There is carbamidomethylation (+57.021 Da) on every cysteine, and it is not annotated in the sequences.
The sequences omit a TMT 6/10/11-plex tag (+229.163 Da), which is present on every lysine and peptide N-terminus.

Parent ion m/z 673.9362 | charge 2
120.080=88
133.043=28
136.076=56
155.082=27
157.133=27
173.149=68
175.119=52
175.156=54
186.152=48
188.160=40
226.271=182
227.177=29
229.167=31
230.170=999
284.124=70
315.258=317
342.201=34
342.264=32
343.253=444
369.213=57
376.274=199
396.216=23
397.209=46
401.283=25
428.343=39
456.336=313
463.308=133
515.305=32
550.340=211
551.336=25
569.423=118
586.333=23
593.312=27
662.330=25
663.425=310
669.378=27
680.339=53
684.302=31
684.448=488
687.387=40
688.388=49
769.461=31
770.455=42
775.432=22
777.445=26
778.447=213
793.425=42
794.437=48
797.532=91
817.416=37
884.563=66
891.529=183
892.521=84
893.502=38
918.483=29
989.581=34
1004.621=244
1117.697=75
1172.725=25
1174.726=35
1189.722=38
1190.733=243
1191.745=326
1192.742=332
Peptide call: LIIDISSK (possible, 55%); or LIDIISSK (unlikely, 20%); or other (unlikely, 25%)
Two adjacent residues could be the other way round.
Matched peaks under the best match:
- tag ion, 230.170
- b_4, 684.448
- b_1, 343.253
- a_1, 315.258
- b_2, 456.336
- y_4, 663.425
- y_7, 1004.621
- y_5, 778.447
- y_3, 550.340
- y_1, 376.274
- y_6, 891.529
- y_2, 463.308
- b_3, 569.423
- b_5, 797.532
- b_6, 884.563
- a_2, 428.343
- IID internal, 342.201
- II internal, 227.177

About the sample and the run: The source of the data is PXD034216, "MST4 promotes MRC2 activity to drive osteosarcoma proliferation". The biological material was derived from Homo sapiens. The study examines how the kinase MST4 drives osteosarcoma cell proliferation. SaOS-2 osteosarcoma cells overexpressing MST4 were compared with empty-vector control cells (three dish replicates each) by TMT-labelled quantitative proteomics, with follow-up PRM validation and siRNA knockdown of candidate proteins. Experimental condition: strain: SaOS-2; material: osteosarcoma cells; tmt mix: MST4 overexpression and empty vector control, three replicates each. Digestion of the proteins employed trypsin. MS instrument: Orbitrap Fusion | fragmentation: HCD.